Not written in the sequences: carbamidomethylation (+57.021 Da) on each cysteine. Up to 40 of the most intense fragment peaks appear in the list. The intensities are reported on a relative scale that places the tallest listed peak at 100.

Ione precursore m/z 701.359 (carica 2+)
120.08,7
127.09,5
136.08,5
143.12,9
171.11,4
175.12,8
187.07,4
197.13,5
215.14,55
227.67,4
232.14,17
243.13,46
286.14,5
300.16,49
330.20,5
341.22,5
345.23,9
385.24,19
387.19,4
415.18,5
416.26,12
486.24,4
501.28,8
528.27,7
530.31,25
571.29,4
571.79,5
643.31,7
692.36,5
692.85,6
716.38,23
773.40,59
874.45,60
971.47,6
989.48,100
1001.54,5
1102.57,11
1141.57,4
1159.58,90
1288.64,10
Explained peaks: 989.48 [y9], 1159.58 [y11], 874.45 [y8], 773.40 [y7], 215.14 [a2], 300.16 [b3], 243.13 [b2], 530.31 [y5], 716.38 [y6], 232.14 [y2], 416.26 [y4], 1102.57 [y10], 1288.64 [y12], 345.23 [y3], 143.12 [int. GL-CO], 175.12 [y1], 528.27 [b5], 971.47 [y9-H2O], 415.18 [int. EGLD], 571.79 [y11-H2O²⁺ iso1], 286.14 [int. GLD], 571.29 [y11-H2O²⁺], 1141.57 [y11-H2O], 171.11 [int. GL], 187.07 [int. EG], 486.24 [y9-H2O²⁺], 387.19 [int. GLDT]
Proposed sequence: LEGLDTGWNALGR
Certainty: 0.99
Calculated monoisotopic mass: 1400.7048 Da | Share of listed intensity explained: 88% | Backbone bonds with an ion: 12 of 12 | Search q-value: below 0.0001 | Protein's organism: Homo sapiens | Observed mass: 1400.703 Da

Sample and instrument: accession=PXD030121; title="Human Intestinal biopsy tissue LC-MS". Species: Homo sapiens. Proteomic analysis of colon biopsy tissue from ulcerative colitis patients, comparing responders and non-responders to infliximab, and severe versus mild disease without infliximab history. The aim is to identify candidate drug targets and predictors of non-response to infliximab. Recorded for this sample: material: colon biopsy tissue; clinical group: severe ulcerative colitis; treatment: none (no infliximab history). Digestion enzyme: trypsin. Instrument: Orbitrap Exploris 480; fragmentation: HCD.